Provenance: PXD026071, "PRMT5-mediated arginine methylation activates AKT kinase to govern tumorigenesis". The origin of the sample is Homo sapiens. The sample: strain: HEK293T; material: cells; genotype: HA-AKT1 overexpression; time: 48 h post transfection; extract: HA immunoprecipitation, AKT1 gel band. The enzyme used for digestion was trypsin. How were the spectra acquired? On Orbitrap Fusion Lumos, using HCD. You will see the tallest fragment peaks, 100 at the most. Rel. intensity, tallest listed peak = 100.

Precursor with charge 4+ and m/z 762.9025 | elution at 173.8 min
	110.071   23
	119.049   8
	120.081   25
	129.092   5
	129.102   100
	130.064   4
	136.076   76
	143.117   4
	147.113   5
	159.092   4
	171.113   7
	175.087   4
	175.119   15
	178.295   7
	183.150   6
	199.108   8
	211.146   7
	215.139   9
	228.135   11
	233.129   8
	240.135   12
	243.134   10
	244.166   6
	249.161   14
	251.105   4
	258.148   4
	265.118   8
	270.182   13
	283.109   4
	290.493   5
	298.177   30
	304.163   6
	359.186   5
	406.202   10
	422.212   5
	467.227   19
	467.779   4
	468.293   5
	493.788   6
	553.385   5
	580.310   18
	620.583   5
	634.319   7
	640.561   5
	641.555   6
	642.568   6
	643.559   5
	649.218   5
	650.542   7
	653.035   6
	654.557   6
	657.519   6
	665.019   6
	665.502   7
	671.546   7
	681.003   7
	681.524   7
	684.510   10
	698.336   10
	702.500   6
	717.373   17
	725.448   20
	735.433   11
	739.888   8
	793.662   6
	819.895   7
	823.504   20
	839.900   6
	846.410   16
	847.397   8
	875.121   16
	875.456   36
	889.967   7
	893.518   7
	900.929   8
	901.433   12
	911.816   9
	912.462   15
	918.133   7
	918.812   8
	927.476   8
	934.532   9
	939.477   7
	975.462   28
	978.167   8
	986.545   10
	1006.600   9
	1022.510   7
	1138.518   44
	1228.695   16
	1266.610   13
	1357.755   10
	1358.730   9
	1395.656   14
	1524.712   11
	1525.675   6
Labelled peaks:
- 175.119: y1
- 304.163: y2
- 467.227: y3
- 580.310: y4
- 717.373: y5
- 359.186: y5++
- 846.410: y6
- 975.462: y7
- 1138.518: y8
- 1266.610: y9
- 1395.656: y10
- 698.336: y10++
- 1524.712: y11
- 900.929: y13++
- 875.121: y20+++
- 199.108: b2
- 298.177: b3
- 893.518: b8
- 1006.600: b9
- 171.113: a2
- 270.182: a3
- 468.293: internal PTRL
- 110.071: imm(H)
- 136.076: imm(Y)
- 875.456: y20+++ isotope
- 901.433: y13++ isotope
Putative peptide: [Formyl]-GLVQPTRLLLEYLEEKYEEHLYER 75%
Precursor neutral mass: 3047.581 Da